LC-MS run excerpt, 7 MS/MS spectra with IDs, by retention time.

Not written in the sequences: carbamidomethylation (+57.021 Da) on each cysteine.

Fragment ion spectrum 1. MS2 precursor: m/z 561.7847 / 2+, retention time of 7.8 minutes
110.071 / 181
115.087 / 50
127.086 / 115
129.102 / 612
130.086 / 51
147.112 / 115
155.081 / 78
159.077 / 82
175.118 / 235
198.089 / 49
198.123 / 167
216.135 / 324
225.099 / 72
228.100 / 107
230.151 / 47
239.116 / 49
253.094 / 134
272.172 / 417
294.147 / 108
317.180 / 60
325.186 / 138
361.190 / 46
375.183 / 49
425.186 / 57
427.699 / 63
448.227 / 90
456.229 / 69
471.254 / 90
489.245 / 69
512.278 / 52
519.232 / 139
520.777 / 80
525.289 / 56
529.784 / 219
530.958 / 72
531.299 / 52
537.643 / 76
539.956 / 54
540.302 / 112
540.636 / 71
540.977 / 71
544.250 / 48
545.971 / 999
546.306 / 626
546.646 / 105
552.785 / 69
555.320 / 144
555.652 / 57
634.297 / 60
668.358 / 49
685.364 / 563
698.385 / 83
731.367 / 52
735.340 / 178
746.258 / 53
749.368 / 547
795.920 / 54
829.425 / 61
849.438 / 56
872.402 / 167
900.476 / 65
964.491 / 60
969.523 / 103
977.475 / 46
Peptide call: GTSKPVQMM(ox)K (prob. 0.98)
Theoretical neutral mass: 1121.5573 Da; Mass error: -2.2 ppm; Precursor neutral mass: 1121.555 Da
Fragment annotation:
129.102,y(1)-H2O
130.086,y(1)-NH3
147.112,y(1)
159.077,b(2)
228.100,b(3)-H2O
230.151,y(2)-CH4SO
294.147,y(2)
361.190,y(3)-CH4SO
375.183,y(6)(2+)
425.186,y(3)
471.254,b(5)
489.245,y(4)-CH4SO
529.784,parent-CH4SO(2+)
552.785,parent-H2O(2+)
685.364,y(6)-CH4SO
698.385,b(7)
749.368,y(6)
829.425,b(8)
964.491,y(8)

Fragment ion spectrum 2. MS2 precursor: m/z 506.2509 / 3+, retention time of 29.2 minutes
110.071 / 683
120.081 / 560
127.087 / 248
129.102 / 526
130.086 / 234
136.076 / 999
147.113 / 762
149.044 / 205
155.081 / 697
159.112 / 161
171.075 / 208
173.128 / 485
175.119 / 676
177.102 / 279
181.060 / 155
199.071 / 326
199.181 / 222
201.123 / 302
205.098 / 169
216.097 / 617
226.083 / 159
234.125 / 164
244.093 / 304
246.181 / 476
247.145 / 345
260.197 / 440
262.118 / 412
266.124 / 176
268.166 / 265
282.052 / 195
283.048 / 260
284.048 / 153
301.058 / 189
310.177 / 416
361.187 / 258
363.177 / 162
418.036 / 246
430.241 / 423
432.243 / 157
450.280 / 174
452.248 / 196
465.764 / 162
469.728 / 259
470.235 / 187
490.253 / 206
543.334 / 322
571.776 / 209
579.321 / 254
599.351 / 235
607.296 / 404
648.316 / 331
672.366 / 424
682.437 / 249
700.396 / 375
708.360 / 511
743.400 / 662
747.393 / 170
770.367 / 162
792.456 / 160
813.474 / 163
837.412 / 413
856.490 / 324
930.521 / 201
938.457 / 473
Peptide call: HAGPPFYVTDGEVK (prob. 0.99)
Theoretical neutral mass: 1515.7358 Da; Mass error: -3.2 ppm; Precursor neutral mass: 1515.731 Da
Fragment annotation:
110.071,imm(H)
120.081,imm(F)
129.102,y(1)-H2O
130.086,y(1)-NH3
136.076,imm(Y)
147.113,y(1)
246.181,y(2)
266.124,b(3)
363.177,b(4)
432.243,y(4)
571.776,b(11)(2+)
607.296,b(6)
648.316,y(6)
747.393,y(7)
770.367,b(7)
Probable co-eluting peptide: GPLAELPSAR, charge 2, m/z 505.78; its peaks: b(2) 155.081, y(1) 175.119, b(3) 268.166, y(4) 430.241, y(6) 672.366, y(7) 743.400, y(8) 856.490

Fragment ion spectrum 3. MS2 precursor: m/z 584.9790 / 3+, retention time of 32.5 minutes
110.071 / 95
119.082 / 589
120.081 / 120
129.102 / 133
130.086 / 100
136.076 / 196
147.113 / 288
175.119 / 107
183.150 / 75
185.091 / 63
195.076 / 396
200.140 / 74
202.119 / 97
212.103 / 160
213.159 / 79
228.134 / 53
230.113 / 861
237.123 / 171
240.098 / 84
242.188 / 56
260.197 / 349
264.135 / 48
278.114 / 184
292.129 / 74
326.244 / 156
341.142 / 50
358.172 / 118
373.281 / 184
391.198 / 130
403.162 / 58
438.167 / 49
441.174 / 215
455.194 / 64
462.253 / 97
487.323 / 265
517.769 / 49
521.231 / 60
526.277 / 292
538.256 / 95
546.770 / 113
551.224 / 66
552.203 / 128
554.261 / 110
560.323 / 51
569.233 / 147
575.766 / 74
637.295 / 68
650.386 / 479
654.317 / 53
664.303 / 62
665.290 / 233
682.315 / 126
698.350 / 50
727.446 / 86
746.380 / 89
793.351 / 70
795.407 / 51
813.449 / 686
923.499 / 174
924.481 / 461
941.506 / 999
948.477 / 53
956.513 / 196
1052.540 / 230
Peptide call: QEQIQAVPLADSQAVR (prob. 0.90)
Theoretical neutral mass: 1751.9166 Da; Mass error: -0.8 ppm; Precursor neutral mass: 1751.915 Da
Fragment annotation:
175.119,y(1)
230.113,a(2)
240.098,b(2)-H2O
358.172,a(3)
560.323,y(5)
698.350,b(6)
746.380,y(7)
956.513,y(9)
Probable co-eluting peptide: TQQYYNILK, charge 2, m/z 585.81; its peaks: y(1) 147.113, y(2) 260.197, y(3) 373.281, y(4) 487.323, y(5) 650.386, y(6) 813.449, y(7) 941.506

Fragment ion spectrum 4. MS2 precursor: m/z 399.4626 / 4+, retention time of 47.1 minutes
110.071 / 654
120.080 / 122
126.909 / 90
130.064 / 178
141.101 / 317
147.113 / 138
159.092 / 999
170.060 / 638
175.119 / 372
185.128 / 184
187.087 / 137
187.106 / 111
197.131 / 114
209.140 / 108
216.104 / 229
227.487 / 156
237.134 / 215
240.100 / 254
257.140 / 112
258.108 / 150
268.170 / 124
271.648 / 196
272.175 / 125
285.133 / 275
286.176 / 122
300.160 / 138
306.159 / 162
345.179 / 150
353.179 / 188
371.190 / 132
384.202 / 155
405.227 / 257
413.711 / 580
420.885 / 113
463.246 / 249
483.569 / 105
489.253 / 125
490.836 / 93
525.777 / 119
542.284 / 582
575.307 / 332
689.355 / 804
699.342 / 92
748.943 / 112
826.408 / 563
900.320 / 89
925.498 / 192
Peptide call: LWEQLVHFHVMR (prob. 0.99)
Theoretical neutral mass: 1593.8238 Da; Mass error: -1.6 ppm; Precursor neutral mass: 1593.821 Da
Fragment annotation:
110.071,imm(H)
120.080,imm(F)
159.092,imm(W)
175.119,y(1)
209.140,int(VH-CO)
237.134,int(VH)
257.140,int(HF-CO)
258.108,int(EQ)
271.648,y(4)(2+)
272.175,a(2)
285.133,int(HF)
306.159,y(2)
345.179,y(5)(2+)
371.190,y(11)(4+)
384.202,int(VHF)
405.227,y(3)
413.711,y(6)(2+)
463.246,y(7)(2+)
542.284,y(4)
575.307,y(9)-NH3(2+)
689.355,y(5)
826.408,y(6)
925.498,y(7)

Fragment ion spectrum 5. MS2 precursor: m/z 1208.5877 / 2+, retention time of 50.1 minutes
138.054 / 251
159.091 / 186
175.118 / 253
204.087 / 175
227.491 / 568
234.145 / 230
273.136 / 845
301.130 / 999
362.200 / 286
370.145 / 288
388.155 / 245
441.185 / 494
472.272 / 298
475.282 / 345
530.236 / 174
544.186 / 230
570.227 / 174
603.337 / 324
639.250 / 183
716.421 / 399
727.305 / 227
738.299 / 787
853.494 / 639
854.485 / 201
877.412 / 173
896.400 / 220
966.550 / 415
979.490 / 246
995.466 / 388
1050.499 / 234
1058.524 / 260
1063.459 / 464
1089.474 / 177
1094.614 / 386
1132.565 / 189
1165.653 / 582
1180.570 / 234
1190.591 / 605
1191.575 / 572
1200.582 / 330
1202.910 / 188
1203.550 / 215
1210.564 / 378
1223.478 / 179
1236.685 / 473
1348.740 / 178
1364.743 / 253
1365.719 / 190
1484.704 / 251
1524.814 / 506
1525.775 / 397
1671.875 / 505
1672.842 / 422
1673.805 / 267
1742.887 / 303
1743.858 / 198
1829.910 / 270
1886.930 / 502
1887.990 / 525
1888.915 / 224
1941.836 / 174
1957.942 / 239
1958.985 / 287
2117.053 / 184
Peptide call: NWSAAGSAFCQAAQLHLQLQSK (prob. 0.99)
Theoretical neutral mass: 2415.1754 Da; Mass error: -6.0 ppm; Precursor neutral mass: 2415.161 Da
Fragment annotation:
159.091,imm(W)
234.145,y(2)
273.136,a(2)
301.130,b(2)
362.200,y(3)
370.145,b(3)-H2O
388.155,b(3)
441.185,b(4)-H2O
475.282,y(4)
530.236,b(5)
570.227,b(6)-NH3
603.337,y(5)
716.421,y(6)
727.305,b(8)-H2O
853.494,y(7)
966.550,y(8)
979.490,y(18)(2+)
1058.524,y(20)(2+)
1094.614,y(9)
1165.653,y(10)
1236.685,y(11)
1364.743,y(12)
1524.814,y(13)
1671.875,y(14)
1742.887,y(15)
1829.910,y(16)
1886.930,y(17)
1957.942,y(18)

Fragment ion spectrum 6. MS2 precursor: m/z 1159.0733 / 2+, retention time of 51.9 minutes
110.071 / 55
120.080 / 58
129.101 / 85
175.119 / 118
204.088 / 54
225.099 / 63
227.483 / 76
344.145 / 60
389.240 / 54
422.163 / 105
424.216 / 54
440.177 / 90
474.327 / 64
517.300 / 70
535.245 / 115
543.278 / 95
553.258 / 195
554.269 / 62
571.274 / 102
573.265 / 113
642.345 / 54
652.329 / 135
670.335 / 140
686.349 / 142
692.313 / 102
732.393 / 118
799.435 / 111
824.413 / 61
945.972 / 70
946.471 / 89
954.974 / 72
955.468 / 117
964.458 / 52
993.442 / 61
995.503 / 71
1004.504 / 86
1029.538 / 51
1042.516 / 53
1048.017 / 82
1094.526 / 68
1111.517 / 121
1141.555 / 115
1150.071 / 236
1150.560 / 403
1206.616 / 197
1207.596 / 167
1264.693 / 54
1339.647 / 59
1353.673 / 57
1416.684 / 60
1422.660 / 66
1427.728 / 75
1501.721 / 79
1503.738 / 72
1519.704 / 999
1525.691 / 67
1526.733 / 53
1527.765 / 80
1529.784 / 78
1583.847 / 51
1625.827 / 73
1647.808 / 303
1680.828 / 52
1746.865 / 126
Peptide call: KLGVENCYFPMFVSQGALEK (prob. 0.90)
Theoretical neutral mass: 2316.1283 Da; Mass error: +1.6 ppm; Precursor neutral mass: 2316.132 Da
Fragment annotation:
120.080,imm(F)
129.101,y(1)-H2O
389.240,y(3)
517.300,y(5)
732.393,y(7)
964.458,b(8)
1111.517,b(9)
1150.071,parent-H2O(2+)
1150.560,parent-NH3(2+)
1206.616,y(11)
1353.673,y(12)

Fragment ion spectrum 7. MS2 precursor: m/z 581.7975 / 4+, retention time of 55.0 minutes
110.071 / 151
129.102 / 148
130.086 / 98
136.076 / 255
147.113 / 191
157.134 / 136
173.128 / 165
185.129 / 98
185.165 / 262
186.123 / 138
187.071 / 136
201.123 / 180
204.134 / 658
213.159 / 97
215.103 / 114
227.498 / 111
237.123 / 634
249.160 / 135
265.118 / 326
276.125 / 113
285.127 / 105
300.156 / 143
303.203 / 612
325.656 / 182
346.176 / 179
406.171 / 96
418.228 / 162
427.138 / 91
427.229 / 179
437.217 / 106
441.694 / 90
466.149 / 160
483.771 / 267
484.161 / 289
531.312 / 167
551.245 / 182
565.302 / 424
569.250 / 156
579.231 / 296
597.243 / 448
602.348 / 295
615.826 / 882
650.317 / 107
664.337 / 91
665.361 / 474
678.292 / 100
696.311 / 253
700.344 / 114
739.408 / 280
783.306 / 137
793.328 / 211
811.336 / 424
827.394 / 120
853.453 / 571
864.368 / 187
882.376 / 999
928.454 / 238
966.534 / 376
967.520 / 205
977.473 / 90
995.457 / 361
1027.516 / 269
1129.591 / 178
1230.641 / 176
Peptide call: ECHGLVDALVTYINHALDVGK (prob. 0.99)
Theoretical neutral mass: 2323.1631 Da; Mass error: -0.9 ppm; Precursor neutral mass: 2323.161 Da
Fragment annotation:
110.071,imm(H)
129.102,y(1)-H2O
130.086,y(1)-NH3
136.076,imm(Y)
147.113,y(1)
157.134,int(AL-CO)
173.128,int(VT-CO)
185.129,int(AL)
185.165,int(LV-CO)
186.123,y(2)-H2O
187.071,int(DA)
201.123,int(VT)
204.134,y(2)
213.159,int(LV)
215.103,int(VD)
237.123,int(TY-CO)
265.118,int(TY)
300.156,int(DAL)
303.203,y(3)
406.171,b(7)(2+)
418.228,y(4)
427.138,b(3)
427.229,y(8)(2+)
437.217,int(HALD)
441.694,b(8)(2+)
466.149,b(4)-H2O
483.771,y(9)(2+)
484.161,b(4)
531.312,y(5)
565.302,y(10)(2+)
569.250,a(5)
579.231,b(5)-H2O
597.243,b(5)
602.348,y(6)
615.826,y(11)(2+)
665.361,y(12)(2+)
696.311,b(6)
739.408,y(7)
793.328,b(7)-H2O
811.336,b(7)
853.453,y(8)
864.368,b(8)-H2O
882.376,b(8)
966.534,y(9)
995.457,b(9)
1129.591,y(10)
1230.641,y(11)

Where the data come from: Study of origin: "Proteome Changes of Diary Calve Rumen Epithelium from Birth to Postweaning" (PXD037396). Source organism: Bos taurus. The sample: strain: Holstein; material: rumen epithelium. Protease for the digest: trypsin. Setup: Q Exactive HF, HCD.